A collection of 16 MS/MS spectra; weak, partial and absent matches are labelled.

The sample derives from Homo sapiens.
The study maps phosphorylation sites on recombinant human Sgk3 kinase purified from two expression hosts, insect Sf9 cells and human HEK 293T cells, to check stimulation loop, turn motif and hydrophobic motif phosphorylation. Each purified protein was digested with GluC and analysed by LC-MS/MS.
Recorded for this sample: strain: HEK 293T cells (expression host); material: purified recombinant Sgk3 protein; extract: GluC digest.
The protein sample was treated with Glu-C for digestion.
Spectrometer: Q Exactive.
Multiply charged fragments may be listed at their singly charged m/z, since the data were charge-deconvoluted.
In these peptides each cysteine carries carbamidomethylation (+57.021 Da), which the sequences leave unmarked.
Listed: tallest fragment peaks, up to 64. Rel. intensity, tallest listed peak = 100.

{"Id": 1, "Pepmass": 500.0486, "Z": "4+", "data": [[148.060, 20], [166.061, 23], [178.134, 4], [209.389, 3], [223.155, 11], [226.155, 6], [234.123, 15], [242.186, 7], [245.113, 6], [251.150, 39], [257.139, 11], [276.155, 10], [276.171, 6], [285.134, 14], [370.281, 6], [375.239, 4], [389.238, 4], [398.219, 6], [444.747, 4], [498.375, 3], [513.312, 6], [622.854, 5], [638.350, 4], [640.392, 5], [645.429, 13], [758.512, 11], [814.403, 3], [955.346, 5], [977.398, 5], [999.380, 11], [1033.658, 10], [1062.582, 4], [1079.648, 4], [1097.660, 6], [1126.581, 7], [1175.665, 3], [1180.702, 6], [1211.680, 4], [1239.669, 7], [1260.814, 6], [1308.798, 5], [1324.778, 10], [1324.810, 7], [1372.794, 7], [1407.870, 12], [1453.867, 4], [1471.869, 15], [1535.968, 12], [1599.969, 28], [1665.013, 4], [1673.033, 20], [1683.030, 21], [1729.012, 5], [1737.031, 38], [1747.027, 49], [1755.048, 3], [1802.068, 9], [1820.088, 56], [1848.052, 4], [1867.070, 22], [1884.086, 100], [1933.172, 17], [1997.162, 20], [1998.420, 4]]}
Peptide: IHFKVKM(ox)TTHLKKLKE
Certainty: confident, 99%
Other possibilities: none
Share of listed intensity explained: 69% | Bond coverage: 12 of 15 | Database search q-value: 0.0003 | Protein: Small ubiquitin-related modifier 1 (SUMO1, P63165) | Protein positions: 34-49 | Organism: Homo sapiens
Fragment ions: {"148.060": "y1", "276.155": "y2", "389.238": "y3", "645.429": "y5", "758.512": "y6", "1097.660": "y9", "622.854": "y10++", "1372.794": "y11", "1471.869": "y12", "1599.969": "y13", "1747.027": "y14", "1884.086": "y15", "251.150": "b2", "398.219": "b3", "1239.669": "b10", "1079.648": "y9-H2O", "1180.702": "y10-CH4SO", "1308.798": "y11-CH4SO", "1407.870": "y12-CH4SO", "1453.867": "y12-H2O", "1535.968": "y13-CH4SO", "1683.030": "y14-CH4SO", "1729.012": "y14-H2O", "1820.088": "y15-CH4SO", "1867.070": "y15-NH3", "1175.665": "b10-CH4SO", "223.155": "a2", "1997.162": "precursor", "242.186": "LK internal", "257.139": "HF-CO internal", "276.171": "FK internal", "285.134": "HF internal", "370.281": "LKK internal", "375.239": "FKV internal", "498.375": "KKLK internal"}

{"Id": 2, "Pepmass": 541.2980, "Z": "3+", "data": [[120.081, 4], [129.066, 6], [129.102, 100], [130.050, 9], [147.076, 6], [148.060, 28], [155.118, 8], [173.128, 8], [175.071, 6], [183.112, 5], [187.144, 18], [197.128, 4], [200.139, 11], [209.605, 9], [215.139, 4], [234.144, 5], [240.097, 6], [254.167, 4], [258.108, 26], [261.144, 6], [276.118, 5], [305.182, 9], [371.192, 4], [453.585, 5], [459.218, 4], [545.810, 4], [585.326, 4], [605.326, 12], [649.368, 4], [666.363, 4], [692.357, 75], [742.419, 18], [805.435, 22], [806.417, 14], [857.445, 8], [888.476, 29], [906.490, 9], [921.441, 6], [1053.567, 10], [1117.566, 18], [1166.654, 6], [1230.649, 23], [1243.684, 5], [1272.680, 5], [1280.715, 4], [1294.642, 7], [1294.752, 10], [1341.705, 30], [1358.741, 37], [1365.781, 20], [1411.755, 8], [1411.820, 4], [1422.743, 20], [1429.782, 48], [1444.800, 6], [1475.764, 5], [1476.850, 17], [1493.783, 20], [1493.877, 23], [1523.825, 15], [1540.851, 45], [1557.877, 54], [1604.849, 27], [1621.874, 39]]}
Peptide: KAKIM(ox)LDNM(ox)RKLE
Certainty: fairly confident, 90%
Other possibilities: none
Share of listed intensity explained: 32% | Bond coverage: 7 of 12 | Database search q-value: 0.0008 | Protein: Secernin-3 (SCRN3, Q0VDG4) | Protein positions: 366-378 | Organism: Homo sapiens
Fragment ions: {"148.060": "y1", "261.144": "y2", "806.417": "y6", "921.441": "y7", "1294.642": "y10", "1422.743": "y11", "1493.783": "y12", "200.139": "b2", "130.050": "y1-H2O", "742.419": "y6-CH4SO", "857.445": "y7-CH4SO", "1117.566": "y9-CH4SO", "1230.649": "y10-CH4SO", "1358.741": "y11-CH4SO", "1429.782": "y12-CH4SO", "1475.764": "y12-H2O", "183.112": "b2-NH3", "1621.874": "precursor"}

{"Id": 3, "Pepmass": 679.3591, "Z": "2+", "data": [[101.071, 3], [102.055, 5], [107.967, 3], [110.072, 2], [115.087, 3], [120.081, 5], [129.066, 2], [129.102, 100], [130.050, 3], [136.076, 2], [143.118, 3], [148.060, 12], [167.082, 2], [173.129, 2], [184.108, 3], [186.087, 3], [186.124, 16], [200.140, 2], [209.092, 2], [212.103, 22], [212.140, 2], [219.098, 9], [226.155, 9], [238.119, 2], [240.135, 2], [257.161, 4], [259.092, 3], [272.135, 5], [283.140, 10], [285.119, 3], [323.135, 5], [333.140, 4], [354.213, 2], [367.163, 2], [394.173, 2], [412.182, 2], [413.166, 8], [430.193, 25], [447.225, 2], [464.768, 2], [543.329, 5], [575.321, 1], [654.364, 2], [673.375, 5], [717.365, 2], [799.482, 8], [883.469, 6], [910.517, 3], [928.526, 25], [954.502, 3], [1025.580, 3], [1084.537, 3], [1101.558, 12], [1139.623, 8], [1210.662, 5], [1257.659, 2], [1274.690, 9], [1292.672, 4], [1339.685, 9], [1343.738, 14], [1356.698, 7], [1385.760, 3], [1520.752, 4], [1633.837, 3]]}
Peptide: AGKPKFGIEPNAE
Certainty: confident, 99%
Other possibilities: none
Share of listed intensity explained: 39% | Bond coverage: 8 of 12 | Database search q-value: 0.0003 | Protein: Peptidyl-prolyl cis-trans isomerase FKBP5 (FKBP5, Q13451) | Protein positions: 228-240 | Organism: Homo sapiens
Fragment ions: {"148.060": "y1", "219.098": "y2", "333.140": "y3", "430.193": "y4", "1101.558": "y10", "129.066": "b2", "257.161": "b3", "354.213": "b4", "799.482": "b8", "928.526": "b9", "464.768": "b9++", "1025.580": "b10", "1139.623": "b11", "1210.662": "b12", "130.050": "y1-H2O", "412.182": "y4-H2O", "413.166": "y4-NH3", "1084.537": "y10-NH3", "240.135": "b3-NH3", "910.517": "b9-H2O", "101.071": "a2", "283.140": "PNA internal", "447.225": "FGIE internal", "543.329": "PKFGI internal", "102.055": "immonium E", "120.081": "immonium F"}

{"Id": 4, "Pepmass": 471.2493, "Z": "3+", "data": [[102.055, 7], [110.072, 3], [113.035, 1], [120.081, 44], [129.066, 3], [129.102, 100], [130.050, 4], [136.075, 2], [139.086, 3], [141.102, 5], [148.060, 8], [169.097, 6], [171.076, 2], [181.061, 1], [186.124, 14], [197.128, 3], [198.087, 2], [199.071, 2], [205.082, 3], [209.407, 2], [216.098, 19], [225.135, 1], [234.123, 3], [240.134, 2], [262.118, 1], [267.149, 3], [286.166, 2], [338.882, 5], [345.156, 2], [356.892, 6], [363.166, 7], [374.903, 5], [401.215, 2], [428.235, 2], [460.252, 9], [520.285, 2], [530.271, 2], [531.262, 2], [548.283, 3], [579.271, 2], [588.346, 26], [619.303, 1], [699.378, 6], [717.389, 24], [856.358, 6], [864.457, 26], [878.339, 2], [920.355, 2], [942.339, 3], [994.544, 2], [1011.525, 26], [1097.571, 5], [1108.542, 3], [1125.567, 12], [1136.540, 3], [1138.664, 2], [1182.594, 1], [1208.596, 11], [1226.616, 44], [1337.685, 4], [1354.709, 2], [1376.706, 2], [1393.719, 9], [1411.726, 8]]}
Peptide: GKTNFFEKRVGE
Certainty: confident, 99%
Other possibilities: none
Share of listed intensity explained: 64% | Bond coverage: 10 of 11 | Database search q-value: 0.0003 | Protein: Ribonucleoside-diphosphate reductase subunit M2 (RRM2, P31350) | Protein positions: 357-368 | Organism: Homo sapiens
Fragment ions: {"148.060": "y1", "205.082": "y2", "460.252": "y4", "588.346": "y5", "717.389": "y6", "864.457": "y7", "1011.525": "y8", "1125.567": "y9", "1226.616": "y10", "1354.709": "y11", "186.124": "b2", "401.215": "b4", "548.283": "b5", "130.050": "y1-H2O", "286.166": "y5-NH3++", "699.378": "y6-H2O", "1108.542": "y9-NH3", "1208.596": "y10-H2O", "1337.685": "y11-NH3", "169.097": "b2-NH3", "530.271": "b5-H2O", "520.285": "a5", "1411.726": "precursor", "198.087": "TN-H2O internal", "216.098": "TN internal", "234.123": "NF-CO internal", "262.118": "NF internal", "345.156": "TNF-H2O internal", "363.166": "TNF internal", "102.055": "immonium E", "120.081": "immonium F"}

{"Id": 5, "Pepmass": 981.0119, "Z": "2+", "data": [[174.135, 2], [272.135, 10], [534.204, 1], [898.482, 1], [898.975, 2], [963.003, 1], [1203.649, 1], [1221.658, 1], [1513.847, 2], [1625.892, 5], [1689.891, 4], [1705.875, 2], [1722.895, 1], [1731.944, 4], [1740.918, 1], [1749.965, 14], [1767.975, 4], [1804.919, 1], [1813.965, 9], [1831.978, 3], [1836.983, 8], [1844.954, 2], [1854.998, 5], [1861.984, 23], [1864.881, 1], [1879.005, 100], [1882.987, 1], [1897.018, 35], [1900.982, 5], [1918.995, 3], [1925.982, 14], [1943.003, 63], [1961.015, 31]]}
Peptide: RDRRIYANM(ox)FKKFAE
Certainty: tentative, 60%
Other possibilities: none
Fragment ions: {"1689.891": "y13", "1804.919": "y14", "272.135": "b2", "1813.965": "b14", "1625.892": "y13-CH4SO", "1740.918": "y14-CH4SO", "1749.965": "b14-CH4SO", "898.482": "b14-H2O++", "898.975": "b14-NH3++", "1961.015": "precursor"}

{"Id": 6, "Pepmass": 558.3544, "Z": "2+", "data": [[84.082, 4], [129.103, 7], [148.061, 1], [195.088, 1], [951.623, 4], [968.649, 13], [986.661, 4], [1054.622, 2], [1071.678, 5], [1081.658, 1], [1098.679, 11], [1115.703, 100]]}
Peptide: TRKRKGLKE
Certainty: tentative, 60%
Other possibilities: none
Fragment ions: {"148.061": "y1", "968.649": "b8", "951.623": "b8-NH3", "1115.703": "precursor", "84.082": "immonium K-NH3"}

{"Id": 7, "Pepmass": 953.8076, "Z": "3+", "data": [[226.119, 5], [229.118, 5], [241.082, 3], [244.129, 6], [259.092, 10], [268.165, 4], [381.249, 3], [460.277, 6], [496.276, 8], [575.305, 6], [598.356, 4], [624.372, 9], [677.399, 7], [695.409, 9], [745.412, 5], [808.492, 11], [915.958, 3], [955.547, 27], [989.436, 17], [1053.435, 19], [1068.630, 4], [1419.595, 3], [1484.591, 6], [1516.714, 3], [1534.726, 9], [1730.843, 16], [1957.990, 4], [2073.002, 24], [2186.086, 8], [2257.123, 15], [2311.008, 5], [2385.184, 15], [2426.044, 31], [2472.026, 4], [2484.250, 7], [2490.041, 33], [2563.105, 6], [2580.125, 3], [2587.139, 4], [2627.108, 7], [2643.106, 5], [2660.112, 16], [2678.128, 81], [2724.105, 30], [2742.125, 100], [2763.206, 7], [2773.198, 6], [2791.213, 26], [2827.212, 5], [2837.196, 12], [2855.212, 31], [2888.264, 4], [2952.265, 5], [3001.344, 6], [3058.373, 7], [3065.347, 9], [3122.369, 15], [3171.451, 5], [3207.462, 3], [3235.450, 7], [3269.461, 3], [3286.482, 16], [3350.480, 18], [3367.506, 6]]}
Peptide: KHDLHVTSQQGSSEPVVQDLAQVVEE
Certainty: fairly confident, 90%
Other possibilities: none
Share of listed intensity explained: 14% | Bond coverage: 8 of 25 | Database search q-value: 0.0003 | Protein: BAG family molecular chaperone regulator 1 (BAG1, Q99933) | Protein positions: 154-179 | Organism: Homo sapiens
Fragment ions: {"1534.726": "b14", "1730.843": "b16", "1957.990": "b18", "2073.002": "b19", "2186.086": "b20", "2257.123": "b21", "2385.184": "b22", "2484.250": "b23", "259.092": "y2-H2O", "1516.714": "b14-H2O"}

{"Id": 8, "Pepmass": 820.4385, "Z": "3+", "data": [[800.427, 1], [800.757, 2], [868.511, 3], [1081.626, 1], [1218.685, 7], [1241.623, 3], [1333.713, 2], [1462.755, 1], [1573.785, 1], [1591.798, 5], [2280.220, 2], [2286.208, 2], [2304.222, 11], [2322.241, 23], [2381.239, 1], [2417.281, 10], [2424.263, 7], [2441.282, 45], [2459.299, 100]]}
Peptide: ARIRQKDEEDKARFRGIFSH
Certainty: fairly confident, 90%
Other possibilities: none
Share of listed intensity explained: 59% | Bond coverage: 5 of 19 | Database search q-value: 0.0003 | Protein: AH receptor-interacting protein (AIP, O00170) | Protein positions: 311-330 | Organism: Homo sapiens
Fragment ions: {"1218.685": "y10", "1333.713": "y11", "1462.755": "y12", "1591.798": "y13", "868.511": "b7", "1241.623": "b10", "2304.222": "b19", "1573.785": "y13-H2O", "2286.208": "b19-H2O", "2459.299": "precursor"}

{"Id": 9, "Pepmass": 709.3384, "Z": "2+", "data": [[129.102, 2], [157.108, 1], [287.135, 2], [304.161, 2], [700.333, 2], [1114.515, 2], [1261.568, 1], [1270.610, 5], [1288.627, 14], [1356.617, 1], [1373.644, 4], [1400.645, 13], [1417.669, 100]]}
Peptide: RGYSFTTTAERE
Certainty: fairly confident, 90%
Other possibilities: none
Share of listed intensity explained: 76% | Bond coverage: 3 of 11 | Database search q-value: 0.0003
Fragment ions: {"304.161": "y2", "1261.568": "y11", "1114.515": "b10", "1270.610": "b11", "287.135": "y2-NH3", "700.333": "precursor-H2O++", "1417.669": "precursor"}

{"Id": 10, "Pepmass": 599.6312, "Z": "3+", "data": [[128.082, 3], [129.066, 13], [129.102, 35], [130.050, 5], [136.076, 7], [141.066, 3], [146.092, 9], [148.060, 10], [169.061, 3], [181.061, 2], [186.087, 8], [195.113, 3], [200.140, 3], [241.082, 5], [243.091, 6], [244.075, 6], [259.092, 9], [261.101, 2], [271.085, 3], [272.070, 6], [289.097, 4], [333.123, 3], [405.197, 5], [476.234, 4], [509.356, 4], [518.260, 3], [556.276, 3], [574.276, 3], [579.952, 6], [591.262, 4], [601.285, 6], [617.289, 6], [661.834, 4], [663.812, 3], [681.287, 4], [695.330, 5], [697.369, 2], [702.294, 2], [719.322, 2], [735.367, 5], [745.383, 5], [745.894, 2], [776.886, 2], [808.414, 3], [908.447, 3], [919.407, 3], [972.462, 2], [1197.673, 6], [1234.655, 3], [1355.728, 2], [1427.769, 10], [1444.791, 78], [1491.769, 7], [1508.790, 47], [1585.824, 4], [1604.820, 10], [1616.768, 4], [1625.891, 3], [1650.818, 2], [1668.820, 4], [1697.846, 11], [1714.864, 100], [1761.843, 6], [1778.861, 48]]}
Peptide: QCPIRGLYKERM(ox)TE
Certainty: fairly confident, 90%
Other possibilities: none
Share of listed intensity explained: 39% | Bond coverage: 5 of 13 | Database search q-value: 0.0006 | Protein: Prolyl endopeptidase (PREP, P48147) | Protein positions: 56-69 | Organism: Homo sapiens
Fragment ions: {"148.060": "y1", "681.287": "y5", "405.197": "y6++", "1508.790": "y12", "1668.820": "y13", "289.097": "b2", "130.050": "y1-H2O", "617.289": "y5-CH4SO", "745.383": "y6-CH4SO", "908.447": "y7-CH4SO", "1234.655": "y10-CH4SO", "697.369": "y11-H2O++", "1444.791": "y12-CH4SO", "1491.769": "y12-NH3", "745.894": "y12-H2O++", "1604.820": "y13-CH4SO", "1650.818": "y13-H2O", "271.085": "b2-H2O", "272.070": "b2-NH3", "695.330": "b6-NH3", "808.414": "b7-NH3", "1585.824": "b13-CH4SO", "261.101": "a2", "136.076": "immonium Y"}

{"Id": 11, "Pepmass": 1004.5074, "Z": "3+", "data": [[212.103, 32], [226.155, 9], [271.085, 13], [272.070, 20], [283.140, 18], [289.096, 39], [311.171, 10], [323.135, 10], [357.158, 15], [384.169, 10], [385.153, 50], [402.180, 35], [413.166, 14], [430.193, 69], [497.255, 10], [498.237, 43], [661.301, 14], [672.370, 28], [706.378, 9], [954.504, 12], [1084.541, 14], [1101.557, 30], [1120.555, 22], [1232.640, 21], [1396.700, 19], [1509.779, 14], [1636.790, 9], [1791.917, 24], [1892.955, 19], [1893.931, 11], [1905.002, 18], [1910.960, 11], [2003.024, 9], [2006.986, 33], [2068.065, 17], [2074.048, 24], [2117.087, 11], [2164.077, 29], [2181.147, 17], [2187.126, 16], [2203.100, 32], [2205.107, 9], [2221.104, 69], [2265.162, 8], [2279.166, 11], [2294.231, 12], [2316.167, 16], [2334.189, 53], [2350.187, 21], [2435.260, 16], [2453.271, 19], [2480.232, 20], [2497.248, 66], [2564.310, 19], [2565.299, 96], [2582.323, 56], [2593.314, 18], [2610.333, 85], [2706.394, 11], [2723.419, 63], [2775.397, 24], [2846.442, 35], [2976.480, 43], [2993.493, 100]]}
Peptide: QCILYLGPRYGFGEAGKPKFGIEPNAE
Certainty: fairly confident, 90%
Other possibilities: none
Share of listed intensity explained: 70% | Bond coverage: 9 of 26 | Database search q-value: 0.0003 | Protein: Peptidyl-prolyl cis-trans isomerase FKBP5 (FKBP5, Q13451) | Protein positions: 214-240 | Organism: Homo sapiens
Fragment ions: {"430.193": "y4", "1101.557": "y10", "2164.077": "y20", "2221.104": "y21", "2334.189": "y22", "2497.248": "y23", "2610.333": "y24", "2723.419": "y25", "289.096": "b2", "402.180": "b3", "1910.960": "b17", "2453.271": "b22", "2582.323": "b23", "413.166": "y4-NH3", "2203.100": "y21-H2O", "2316.167": "y22-H2O", "2480.232": "y23-NH3", "2593.314": "y24-NH3", "2706.394": "y25-NH3", "271.085": "b2-H2O", "272.070": "b2-NH3", "384.169": "b3-H2O", "385.153": "b3-NH3", "497.255": "b4-H2O", "498.237": "b4-NH3", "661.301": "b5-NH3", "1636.790": "b14-H2O", "1892.955": "b17-H2O", "1893.931": "b17-NH3", "2265.162": "b20-H2O", "2435.260": "b22-H2O", "2564.310": "b23-H2O", "2565.299": "b23-NH3", "2775.397": "b25-H2O", "2846.442": "b26-H2O", "212.103": "PN internal", "226.155": "KP internal", "283.140": "PNA internal", "672.370": "PKFGIE internal"}

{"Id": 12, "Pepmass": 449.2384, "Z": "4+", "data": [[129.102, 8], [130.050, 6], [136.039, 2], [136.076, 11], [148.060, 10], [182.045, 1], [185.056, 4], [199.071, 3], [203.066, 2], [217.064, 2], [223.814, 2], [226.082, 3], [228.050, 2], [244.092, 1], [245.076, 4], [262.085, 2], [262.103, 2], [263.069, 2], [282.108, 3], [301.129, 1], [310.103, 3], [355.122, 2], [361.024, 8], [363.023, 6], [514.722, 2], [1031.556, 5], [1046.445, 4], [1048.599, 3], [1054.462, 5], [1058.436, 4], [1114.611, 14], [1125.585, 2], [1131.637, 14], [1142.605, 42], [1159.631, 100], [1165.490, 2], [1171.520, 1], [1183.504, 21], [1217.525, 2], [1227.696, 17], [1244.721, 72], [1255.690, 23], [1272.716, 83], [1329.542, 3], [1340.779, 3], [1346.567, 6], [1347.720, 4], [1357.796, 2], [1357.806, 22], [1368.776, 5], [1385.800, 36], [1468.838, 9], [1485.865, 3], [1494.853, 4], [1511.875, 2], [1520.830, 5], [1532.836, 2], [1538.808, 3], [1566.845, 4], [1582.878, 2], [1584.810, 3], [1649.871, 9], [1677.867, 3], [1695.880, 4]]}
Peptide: KGLYRRGEAQLLM(ox)NE
Certainty: fairly confident, 90%
Other possibilities: none
Share of listed intensity explained: 70% | Bond coverage: 5 of 14 | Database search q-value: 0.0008 | Protein: Peptidyl-prolyl cis-trans isomerase FKBP5 (FKBP5, Q13451) | Protein positions: 352-366 | Organism: Homo sapiens
Fragment ions: {"148.060": "y1", "262.103": "y2", "1159.631": "b10", "1272.716": "b11", "1385.800": "b12", "1532.836": "b13", "130.050": "y1-H2O", "244.092": "y2-H2O", "245.076": "y2-NH3", "1142.605": "b10-NH3", "1255.690": "b11-NH3", "1368.776": "b12-NH3", "1468.838": "b13-CH4SO", "1582.878": "b14-CH4SO", "1131.637": "a10", "1244.721": "a11", "1357.806": "a12", "262.085": "M(ox)N internal", "136.076": "immonium Y"}

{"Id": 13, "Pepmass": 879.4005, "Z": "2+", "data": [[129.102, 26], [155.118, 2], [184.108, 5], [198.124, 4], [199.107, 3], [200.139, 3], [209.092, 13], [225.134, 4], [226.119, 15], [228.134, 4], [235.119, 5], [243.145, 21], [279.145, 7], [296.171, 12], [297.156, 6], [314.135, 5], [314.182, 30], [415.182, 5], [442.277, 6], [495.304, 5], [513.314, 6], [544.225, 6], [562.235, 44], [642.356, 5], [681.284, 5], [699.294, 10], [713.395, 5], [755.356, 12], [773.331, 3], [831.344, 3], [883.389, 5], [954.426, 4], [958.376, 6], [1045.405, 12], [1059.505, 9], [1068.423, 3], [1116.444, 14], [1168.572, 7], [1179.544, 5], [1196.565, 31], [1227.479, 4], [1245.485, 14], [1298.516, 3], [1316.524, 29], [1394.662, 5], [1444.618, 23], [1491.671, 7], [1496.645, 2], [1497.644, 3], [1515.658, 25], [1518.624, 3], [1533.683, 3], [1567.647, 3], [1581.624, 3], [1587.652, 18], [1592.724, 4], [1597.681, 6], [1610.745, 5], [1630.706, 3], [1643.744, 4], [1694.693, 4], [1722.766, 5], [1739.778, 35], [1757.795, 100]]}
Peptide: NKAKAEASSGDHPTDTE
Certainty: confident, 99%
Other possibilities: none
Share of listed intensity explained: 76% | Bond coverage: 13 of 16 | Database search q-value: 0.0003 | Protein: Peptidyl-prolyl cis-trans isomerase FKBP4 (FKBP4, Q02790) | Protein positions: 423-439 | Organism: Homo sapiens
Fragment ions: {"562.235": "y5", "699.294": "y6", "958.376": "y9", "1045.405": "y10", "1116.444": "y11", "1245.485": "y12", "1316.524": "y13", "1444.618": "y14", "1515.658": "y15", "1643.744": "y16", "243.145": "b2", "314.182": "b3", "442.277": "b4", "513.314": "b5", "642.356": "b6", "713.395": "b7", "1059.505": "b11", "1196.565": "b12", "1394.662": "b14", "755.356": "b15++", "1610.745": "b16", "544.225": "y5-H2O", "681.284": "y6-H2O", "1227.479": "y12-H2O", "1298.516": "y13-H2O", "1497.644": "y15-H2O", "225.134": "b2-H2O", "226.119": "b2-NH3", "296.171": "b3-H2O", "297.156": "b3-NH3", "495.304": "b5-H2O", "1179.544": "b12-NH3", "1491.671": "b15-H2O", "1592.724": "b16-H2O", "1168.572": "a12", "1757.795": "precursor", "199.107": "PT internal", "200.139": "KA internal", "235.119": "HP internal", "314.135": "PTD internal", "415.182": "PTDT internal"}

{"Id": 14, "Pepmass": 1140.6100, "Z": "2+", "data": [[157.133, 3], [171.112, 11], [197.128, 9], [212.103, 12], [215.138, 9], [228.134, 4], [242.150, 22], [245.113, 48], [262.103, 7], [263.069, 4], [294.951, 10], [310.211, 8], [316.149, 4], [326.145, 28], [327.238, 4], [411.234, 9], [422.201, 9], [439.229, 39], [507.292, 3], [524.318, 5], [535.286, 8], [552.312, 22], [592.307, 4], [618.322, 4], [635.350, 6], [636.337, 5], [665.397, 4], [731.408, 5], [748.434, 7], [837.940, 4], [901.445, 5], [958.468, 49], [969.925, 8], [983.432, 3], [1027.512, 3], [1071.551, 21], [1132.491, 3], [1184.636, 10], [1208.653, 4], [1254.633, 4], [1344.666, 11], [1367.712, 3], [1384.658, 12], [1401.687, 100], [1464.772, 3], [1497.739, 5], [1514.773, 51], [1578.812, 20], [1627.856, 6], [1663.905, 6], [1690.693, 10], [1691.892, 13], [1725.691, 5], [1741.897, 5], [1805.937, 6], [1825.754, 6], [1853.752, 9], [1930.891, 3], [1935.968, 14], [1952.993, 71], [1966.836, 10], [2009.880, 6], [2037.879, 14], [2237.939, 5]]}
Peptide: LTIPNNLIGCIIGRQGANINE
Certainty: confident, 99%
Other possibilities: none
Share of listed intensity explained: 64% | Bond coverage: 12 of 20 | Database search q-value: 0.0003 | Protein: Poly(rC)-binding protein 1 (PCBP1, Q15365) | Protein positions: 284-304 | Organism: Homo sapiens
Fragment ions: {"262.103": "y2", "901.445": "y8", "958.468": "y9", "1071.551": "y10", "1184.636": "y11", "1344.666": "y12", "1401.687": "y13", "1514.773": "y14", "1627.856": "y15", "1741.897": "y16", "1952.993": "y18", "215.138": "b2", "1384.658": "y13-NH3", "1497.739": "y14-NH3", "1935.968": "y18-NH3", "197.128": "b2-H2O", "310.211": "b3-H2O", "635.350": "b6-H2O", "636.337": "b6-NH3", "748.434": "b7-H2O", "171.112": "IG internal", "212.103": "PN internal", "228.134": "NL internal", "326.145": "PNN internal", "439.229": "IPNN internal", "552.312": "PNNLI internal"}

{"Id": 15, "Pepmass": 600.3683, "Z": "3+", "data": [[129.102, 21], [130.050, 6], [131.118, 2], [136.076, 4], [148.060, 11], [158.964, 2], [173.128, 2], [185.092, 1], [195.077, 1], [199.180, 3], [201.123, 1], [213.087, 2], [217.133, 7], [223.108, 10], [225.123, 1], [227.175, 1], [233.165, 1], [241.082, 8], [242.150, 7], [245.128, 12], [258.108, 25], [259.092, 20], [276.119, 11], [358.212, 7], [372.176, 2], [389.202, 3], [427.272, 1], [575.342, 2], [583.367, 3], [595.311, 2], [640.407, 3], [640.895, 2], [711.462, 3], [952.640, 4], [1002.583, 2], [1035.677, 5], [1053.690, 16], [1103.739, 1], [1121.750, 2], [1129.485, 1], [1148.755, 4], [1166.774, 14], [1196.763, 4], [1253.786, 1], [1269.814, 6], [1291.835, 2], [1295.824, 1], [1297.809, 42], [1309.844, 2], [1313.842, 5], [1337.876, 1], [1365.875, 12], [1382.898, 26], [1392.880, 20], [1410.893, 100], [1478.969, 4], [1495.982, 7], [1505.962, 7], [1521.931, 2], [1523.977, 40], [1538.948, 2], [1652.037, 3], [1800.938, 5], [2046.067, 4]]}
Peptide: RAINKKKLTPFIIQE
Certainty: confident, 99%
Other possibilities: none
Share of listed intensity explained: 75% | Bond coverage: 8 of 14 | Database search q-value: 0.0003 | Protein: Plastin-3 (PLS3, P13797) | Protein positions: 181-195 | Organism: Homo sapiens
Fragment ions: {"148.060": "y1", "276.119": "y2", "389.202": "y3", "583.367": "b5", "711.462": "b6", "952.640": "b8", "1053.690": "b9", "1297.809": "b11", "1410.893": "b12", "1523.977": "b13", "1652.037": "b14", "130.050": "y1-H2O", "258.108": "y2-H2O", "259.092": "y2-NH3", "372.176": "y3-NH3", "1035.677": "b9-H2O", "640.407": "b11-H2O++", "640.895": "b11-NH3++", "1392.880": "b12-H2O", "1505.962": "b13-H2O", "1269.814": "a11", "1382.898": "a12", "1495.982": "a13", "199.180": "II-CO internal", "217.133": "PF-CO internal", "227.175": "II internal", "242.150": "IQ internal", "245.128": "PF internal", "358.212": "PFI internal"}

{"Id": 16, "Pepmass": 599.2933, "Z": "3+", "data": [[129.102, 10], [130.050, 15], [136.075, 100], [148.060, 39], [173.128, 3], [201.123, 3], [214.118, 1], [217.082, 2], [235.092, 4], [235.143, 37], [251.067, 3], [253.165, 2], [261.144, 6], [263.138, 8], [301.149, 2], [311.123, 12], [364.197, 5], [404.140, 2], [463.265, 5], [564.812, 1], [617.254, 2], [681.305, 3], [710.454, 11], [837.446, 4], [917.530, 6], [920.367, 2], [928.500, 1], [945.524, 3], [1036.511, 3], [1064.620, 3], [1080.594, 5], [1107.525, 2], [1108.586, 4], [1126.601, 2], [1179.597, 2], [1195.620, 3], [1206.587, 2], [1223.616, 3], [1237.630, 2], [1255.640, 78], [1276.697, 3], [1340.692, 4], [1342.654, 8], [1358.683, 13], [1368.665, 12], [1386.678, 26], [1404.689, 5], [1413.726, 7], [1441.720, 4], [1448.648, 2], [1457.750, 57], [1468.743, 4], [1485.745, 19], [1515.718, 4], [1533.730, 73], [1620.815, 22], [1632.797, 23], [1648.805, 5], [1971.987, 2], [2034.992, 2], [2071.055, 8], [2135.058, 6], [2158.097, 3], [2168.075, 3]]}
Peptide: YVYDFRDRLGTVYE
Certainty: confident, 99%
Other possibilities: none
Share of listed intensity explained: 78% | Bond coverage: 7 of 13 | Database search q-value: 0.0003 | Protein: Heat shock 70 kDa protein 4L (HSPA4L, O95757) | Protein positions: 627-640 | Organism: Homo sapiens
Fragment ions: {"148.060": "y1", "311.123": "y2", "837.446": "y7", "1255.640": "y10", "1533.730": "y12", "1632.797": "y13", "263.138": "b2", "1386.678": "b11", "1485.745": "b12", "1648.805": "b13", "130.050": "y1-H2O", "1237.630": "y10-H2O", "1515.718": "y12-H2O", "1368.665": "b11-H2O", "235.143": "a2", "1358.683": "a11", "1457.750": "a12", "1620.815": "a13", "173.128": "TV-CO internal", "201.123": "TV internal", "136.075": "immonium Y"}